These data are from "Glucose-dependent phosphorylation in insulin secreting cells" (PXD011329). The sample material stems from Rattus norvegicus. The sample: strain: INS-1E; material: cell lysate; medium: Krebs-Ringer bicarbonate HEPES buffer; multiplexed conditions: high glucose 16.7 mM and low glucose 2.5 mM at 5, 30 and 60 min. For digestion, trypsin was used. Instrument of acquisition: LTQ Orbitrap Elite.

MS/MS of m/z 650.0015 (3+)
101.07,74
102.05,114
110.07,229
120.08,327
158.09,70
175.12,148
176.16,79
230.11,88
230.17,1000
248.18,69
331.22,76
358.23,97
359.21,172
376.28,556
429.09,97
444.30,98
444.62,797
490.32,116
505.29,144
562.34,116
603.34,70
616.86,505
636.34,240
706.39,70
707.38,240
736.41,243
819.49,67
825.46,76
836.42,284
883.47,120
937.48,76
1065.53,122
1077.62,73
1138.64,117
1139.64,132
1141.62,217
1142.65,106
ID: (+229.16)-QFMAETQFSSGEK(+229.16)
Probability: 0.99
Formula: C80[13C]8H136N18[15N]2O27S; Intensity explained: 51%; Precursor neutral mass: 1946.983 Da
Assigned peaks: 101.07 is Imm-Q | 102.05 is Imm-E | 120.08 is Imm-F | 230.17 is whole tag | 358.23 is b1 | 376.28 is y1 | 505.29 is b2 | 562.34 is y3 | 636.34 is b3 | 707.38 is b4 | 736.41 is y5 | 836.42 is b5 | 883.47 is y6 | 1065.53 is b7